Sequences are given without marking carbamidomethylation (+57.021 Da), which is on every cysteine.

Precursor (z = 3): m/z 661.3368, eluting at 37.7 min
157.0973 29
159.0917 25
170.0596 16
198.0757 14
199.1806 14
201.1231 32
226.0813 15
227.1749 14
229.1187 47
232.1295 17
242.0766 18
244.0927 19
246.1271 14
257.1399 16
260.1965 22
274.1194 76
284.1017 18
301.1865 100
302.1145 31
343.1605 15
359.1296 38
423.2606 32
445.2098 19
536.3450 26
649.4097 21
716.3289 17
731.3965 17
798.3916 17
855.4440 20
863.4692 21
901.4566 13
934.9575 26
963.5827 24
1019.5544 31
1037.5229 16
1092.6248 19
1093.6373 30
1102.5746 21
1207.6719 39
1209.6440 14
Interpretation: ICINEHIEEIIEDNLK
Probability: 90%
Runners-up: n/a
Modifications: only the fixed ones
Formula: C85H140N22O30S
Calculated mass: 1980.9826 Da
Mass error: +3.0 ppm
Explained intensity: 19%
Bonds covered: 6 of 15
Neutral mass: 1980.989 Da
Order taken from the database: N4-I7, E8-I10, I11-N14, L15-K16
Peak annotations: a2 at 246.1271, y2 at 260.1965, b2 at 274.1194, y6 at 731.3965, y13++ at 798.3916, y15++ at 934.9575, y9 at 1102.5746
Likely interfering peptide: IDESNLLIYLK (2+, m/z 660.88): b2 at 229.1187, y3 at 423.2606, y4 at 536.3450, y8 at 963.5827, y9 at 1092.6248

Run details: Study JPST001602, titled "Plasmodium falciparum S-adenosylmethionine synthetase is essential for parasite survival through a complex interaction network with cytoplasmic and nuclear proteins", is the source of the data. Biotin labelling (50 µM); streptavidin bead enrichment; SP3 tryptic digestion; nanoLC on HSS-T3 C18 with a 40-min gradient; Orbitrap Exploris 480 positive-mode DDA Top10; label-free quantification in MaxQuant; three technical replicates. Conditions of this sample: organism: Plasmodium falciparum; strain: NF54; extract: streptavidin pull-down of biotinylated proteins; method: nanoLC-MS/MS Orbitrap Exploris 480 DDA positive mode. Peptides were generated by digestion with trypsin. The data were collected using HCD fragmentation.